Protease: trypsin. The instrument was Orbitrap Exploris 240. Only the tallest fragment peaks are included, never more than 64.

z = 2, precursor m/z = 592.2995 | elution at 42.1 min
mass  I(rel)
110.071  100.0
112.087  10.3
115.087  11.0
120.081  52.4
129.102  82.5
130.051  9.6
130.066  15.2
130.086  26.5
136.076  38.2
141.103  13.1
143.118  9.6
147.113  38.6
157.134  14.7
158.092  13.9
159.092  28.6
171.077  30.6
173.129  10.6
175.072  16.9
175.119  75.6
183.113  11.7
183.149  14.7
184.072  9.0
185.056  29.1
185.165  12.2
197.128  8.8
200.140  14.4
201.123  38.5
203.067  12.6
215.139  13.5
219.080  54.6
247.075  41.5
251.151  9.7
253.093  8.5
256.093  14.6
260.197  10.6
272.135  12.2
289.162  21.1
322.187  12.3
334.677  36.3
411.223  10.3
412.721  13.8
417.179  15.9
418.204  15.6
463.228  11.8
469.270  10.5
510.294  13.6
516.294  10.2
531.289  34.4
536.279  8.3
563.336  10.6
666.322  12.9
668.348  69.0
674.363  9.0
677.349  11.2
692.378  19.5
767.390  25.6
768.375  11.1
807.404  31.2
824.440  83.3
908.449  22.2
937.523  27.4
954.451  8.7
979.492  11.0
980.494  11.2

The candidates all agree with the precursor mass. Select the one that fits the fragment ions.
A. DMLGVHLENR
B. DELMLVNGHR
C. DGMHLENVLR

The peptide is DMLGVHLENR (A).

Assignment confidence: 0.99
Peak annotations: 175.119 (y1), 289.162 (y2), 418.204 (y3), 531.289 (y4), 668.348 (y5), 334.677 (y5^2), 824.440 (y7), 412.721 (y7^2), 937.523 (y8), 469.270 (y8^2), 247.075 (b2), 417.179 (b4), 158.092 (y1-NH3), 272.135 (y2-NH3), 807.404 (y7-NH3), 219.080 (a2), 251.151 (int. HL), 110.071 (imm. H), 112.087 (imm. R-NH3)